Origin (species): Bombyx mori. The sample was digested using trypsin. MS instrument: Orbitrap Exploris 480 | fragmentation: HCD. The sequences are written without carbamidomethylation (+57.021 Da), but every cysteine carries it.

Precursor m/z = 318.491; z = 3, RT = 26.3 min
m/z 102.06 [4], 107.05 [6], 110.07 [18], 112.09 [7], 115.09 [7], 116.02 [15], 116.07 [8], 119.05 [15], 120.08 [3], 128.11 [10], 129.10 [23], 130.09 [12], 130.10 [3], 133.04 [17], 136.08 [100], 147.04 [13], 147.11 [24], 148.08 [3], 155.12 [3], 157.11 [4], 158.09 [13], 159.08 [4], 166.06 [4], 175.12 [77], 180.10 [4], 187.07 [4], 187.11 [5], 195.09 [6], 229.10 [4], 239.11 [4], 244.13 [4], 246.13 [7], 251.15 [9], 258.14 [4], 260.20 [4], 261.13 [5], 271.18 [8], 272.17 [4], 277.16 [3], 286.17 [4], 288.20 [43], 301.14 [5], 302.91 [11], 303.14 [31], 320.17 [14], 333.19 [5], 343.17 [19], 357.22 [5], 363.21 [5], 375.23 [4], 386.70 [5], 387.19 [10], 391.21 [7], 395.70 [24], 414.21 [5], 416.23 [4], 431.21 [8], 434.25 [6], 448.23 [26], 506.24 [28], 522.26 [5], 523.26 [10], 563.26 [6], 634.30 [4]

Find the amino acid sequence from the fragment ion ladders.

Precursor m/z 318.491, charge 3+, neutral mass 952.451 Da.

y ions: C-terminus first, starting mass water plus a proton (19.018):
y1 175.12: +156.10 = R
y2 288.20: +113.08 = L/I
y3 448.23: +160.03 = C(+57.02)
y4 563.26: +115.03 = D
y5 634.30: +71.04 = A
Last y ion to whole peptide (MH+): 319.16 = perhaps R + Y (order unknown)

Series: b; read from: N-terminus; start: a proton (1.007):
b2 320.17: +319.16 = perhaps R + Y (order unknown)
b3 391.21: +71.04 = A
b4 506.24: +115.03 = D
Gap from the last b ion to MH+ - H2O: 429.21 = a gap (residues unknown)

So far the sequence reads <gap 319.16>ADCLR, with masses in place of the unread parts. I and L are not distinguished.

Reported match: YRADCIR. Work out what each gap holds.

319.16: YR, 319.164 by calculation
The peptide's calculated mass is 952.455 Da.

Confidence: 0.99
Ions assigned: {"175.12": "y1+", "288.20": "y2+", "448.23": "y3+", "563.26": "y4+", "634.30": "y5+", "395.70": "y6++", "320.17": "b2+", "391.21": "b3+", "506.24": "b4+", "157.11": "y1-H2O+", "158.09": "y1-NH3+", "431.21": "y3-NH3+", "386.70": "y6-H2O++", "387.19": "y6-NH3++", "303.14": "b2-NH3+", "363.21": "a3+", "159.08": "internal AD-CO", "187.07": "internal AD", "343.17": "internal RAD", "112.09": "immonium R-NH3", "133.04": "immonium C(cam)", "136.08": "immonium Y"}